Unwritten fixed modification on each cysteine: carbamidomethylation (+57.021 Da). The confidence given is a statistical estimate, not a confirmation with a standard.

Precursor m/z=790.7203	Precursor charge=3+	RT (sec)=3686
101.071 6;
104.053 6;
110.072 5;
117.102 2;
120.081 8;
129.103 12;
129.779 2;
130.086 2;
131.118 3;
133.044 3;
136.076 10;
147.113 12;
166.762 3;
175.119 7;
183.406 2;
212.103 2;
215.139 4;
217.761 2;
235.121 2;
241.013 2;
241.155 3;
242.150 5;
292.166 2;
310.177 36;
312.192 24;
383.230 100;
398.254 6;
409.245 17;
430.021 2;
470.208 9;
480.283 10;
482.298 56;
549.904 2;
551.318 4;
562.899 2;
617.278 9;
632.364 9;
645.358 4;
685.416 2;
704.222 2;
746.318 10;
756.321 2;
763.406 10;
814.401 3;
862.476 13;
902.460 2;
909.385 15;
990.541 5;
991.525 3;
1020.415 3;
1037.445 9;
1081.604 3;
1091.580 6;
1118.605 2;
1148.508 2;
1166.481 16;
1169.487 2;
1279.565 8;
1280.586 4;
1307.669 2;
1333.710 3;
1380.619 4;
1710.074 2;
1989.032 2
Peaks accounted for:
- y1, 147.113
- y2, 310.177
- y3, 470.208
- y4, 617.278
- y5, 746.318
- y6, 909.385
- y7, 1037.445
- y8, 1166.481
- y9, 1279.565
- y10, 1380.619
- b2, 242.150
- b3, 398.254
- b5, 632.364
- b6, 763.406
- b7, 862.476
- b8, 990.541
- b9, 1091.580
- b11, 1333.710
- y1-H2O, 129.103
- y1-NH3, 130.086
- y2-H2O, 292.166
- y7-NH3, 1020.415
- internal TL, 215.139
- internal PH, 235.121
- Imm-Q, 101.071
- Imm-M, 104.053
- Imm-H, 110.072
- Imm-F, 120.081
- Imm-C(cam), 133.044
- Imm-Y, 136.076
Candidates:
1) LQRPHMVQTLEQYEFCYK - 0.99
Modified residues: only the fixed ones; Theoretical neutral mass: 2369.1297 Da; Precursor neutral mass: 2369.139 Da

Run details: The specimen is from Homo sapiens. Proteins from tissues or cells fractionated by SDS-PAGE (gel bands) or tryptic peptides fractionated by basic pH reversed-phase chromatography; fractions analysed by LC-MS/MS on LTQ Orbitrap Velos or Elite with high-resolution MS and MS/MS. Digestion: trypsin. Precursor fragmentation: HCD.